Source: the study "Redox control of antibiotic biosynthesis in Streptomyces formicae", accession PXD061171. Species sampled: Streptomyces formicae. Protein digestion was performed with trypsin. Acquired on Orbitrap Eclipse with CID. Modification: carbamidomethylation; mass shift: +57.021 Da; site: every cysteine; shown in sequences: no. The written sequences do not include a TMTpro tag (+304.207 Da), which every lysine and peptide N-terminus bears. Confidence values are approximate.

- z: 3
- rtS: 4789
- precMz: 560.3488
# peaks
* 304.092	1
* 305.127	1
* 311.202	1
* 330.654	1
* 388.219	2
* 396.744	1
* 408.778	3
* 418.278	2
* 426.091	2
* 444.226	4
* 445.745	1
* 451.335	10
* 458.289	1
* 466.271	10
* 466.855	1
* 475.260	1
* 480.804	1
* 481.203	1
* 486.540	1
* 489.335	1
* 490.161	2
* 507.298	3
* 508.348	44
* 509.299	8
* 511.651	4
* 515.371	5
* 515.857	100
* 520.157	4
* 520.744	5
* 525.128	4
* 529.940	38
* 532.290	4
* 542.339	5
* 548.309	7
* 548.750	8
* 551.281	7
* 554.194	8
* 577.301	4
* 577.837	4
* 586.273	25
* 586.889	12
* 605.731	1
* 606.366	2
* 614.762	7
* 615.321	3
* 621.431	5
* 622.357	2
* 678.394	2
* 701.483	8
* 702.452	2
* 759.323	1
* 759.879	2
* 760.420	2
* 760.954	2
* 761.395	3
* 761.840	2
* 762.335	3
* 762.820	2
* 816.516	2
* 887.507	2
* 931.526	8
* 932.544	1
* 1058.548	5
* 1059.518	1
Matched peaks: y1 +K (451.335), y2 +G (508.348), y3 +L (621.431), y5++ +NG (396.744), b4 (701.483), y10-H2O++ (622.357)
Proposed peptide: IGLIGENGLGK
Match probability: 0.99
Other possibilities: none close
Calculated mass: 1678.0275 Da | Intensity explained: 17% | Bond coverage: 5 of 10 | Protein: ATPase component of ABC transporter (KY5_0005c, A0A291QNM4) | Location: 51-61 | Protein's organism: Streptomyces formicae | Measured neutral mass: 1678.025 Da | Residues whose order the peaks leave open: I1-I4, G5-E6, N7-G8